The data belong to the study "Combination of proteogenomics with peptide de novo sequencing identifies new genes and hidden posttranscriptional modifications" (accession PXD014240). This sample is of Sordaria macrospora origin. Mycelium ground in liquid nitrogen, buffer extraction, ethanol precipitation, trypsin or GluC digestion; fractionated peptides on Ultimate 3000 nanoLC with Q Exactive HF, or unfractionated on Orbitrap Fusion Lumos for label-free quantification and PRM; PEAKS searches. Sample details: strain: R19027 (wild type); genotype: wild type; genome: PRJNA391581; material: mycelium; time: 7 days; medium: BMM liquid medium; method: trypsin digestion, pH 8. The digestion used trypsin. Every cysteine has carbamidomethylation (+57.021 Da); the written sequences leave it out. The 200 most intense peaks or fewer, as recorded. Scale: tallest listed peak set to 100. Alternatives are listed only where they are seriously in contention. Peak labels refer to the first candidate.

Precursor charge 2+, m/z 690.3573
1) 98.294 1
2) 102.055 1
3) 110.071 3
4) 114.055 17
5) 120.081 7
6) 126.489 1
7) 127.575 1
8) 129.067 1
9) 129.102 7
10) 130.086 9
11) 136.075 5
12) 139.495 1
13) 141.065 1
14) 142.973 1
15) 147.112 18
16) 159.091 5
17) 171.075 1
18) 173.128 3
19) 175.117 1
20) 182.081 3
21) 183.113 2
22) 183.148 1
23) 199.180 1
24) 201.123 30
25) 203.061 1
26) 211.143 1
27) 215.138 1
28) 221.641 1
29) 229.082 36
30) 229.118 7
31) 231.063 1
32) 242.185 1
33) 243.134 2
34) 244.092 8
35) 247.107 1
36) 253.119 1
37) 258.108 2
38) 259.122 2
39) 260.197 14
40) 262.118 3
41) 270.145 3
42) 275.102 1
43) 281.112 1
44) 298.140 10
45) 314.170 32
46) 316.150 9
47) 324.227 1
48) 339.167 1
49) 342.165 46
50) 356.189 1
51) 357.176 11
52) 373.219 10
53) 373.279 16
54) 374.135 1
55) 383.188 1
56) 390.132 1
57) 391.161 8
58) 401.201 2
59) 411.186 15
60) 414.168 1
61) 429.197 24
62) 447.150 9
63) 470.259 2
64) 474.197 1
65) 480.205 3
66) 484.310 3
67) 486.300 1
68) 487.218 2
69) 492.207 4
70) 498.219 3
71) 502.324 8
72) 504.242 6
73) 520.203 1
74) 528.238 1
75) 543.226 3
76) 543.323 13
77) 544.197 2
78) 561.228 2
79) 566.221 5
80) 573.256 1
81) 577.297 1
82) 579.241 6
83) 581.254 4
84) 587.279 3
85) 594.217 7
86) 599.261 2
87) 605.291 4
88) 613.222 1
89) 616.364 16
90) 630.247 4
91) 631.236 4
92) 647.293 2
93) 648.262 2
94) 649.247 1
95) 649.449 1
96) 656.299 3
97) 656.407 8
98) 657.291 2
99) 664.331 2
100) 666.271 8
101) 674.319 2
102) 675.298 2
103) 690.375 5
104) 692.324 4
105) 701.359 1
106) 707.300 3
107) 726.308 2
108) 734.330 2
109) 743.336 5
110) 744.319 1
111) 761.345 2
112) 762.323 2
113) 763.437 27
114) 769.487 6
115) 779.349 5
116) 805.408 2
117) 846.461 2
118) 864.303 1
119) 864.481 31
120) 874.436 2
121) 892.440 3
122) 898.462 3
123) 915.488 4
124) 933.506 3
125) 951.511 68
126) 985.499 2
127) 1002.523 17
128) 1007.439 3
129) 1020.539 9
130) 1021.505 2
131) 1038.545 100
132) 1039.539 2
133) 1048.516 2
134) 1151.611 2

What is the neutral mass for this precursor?
The value is 1378.700 Da, the product of (m/z − 1.00728) and 2.

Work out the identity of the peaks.
1038.545 y9, 951.511 y8, 342.165 b3, 229.082 b2, 314.170 a3, 864.481 y7, 201.123 internal LS, 763.437 y6, 429.197 b4, 147.112 y1, 114.055 b1, 373.279 y3, 616.364 y5, 411.186 b4-H2O, 260.197 y2, 357.176 internal NEL, 373.219 y6-H2O(2+), 298.140 internal DLS-H2O, 316.150 internal DLS, 1020.539 y9-H2O, 130.086 y1-NH3, 391.161 internal FNE, 502.324 y4, 244.092 internal NE, 120.081 immonium F, 129.102 y1-H2O, 229.118 internal DL, 504.242 internal FNEL, 492.207 internal TFNE, 262.118 internal FN, 498.219 b5-H2O, 484.310 y4-H2O, 173.128 internal LS-CO, 1007.439 b9, 933.506 y8-H2O, 1021.505 y9-NH3, 401.201 a4, 183.113 internal LS-H2O, 846.461 y7-H2O, 599.261 b6-H2O, 470.259 internal NELL, 243.134 internal EL, 339.167 internal NEL-H2O, 102.055 immonium E, 242.185 y2-H2O, 215.138 internal EL-CO

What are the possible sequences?
1. (ac)-ADLSSTFNELLK	very high

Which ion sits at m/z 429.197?
The ion b4 accounts for m/z 429.197: the first 4 residues (ADLS), charge 1+.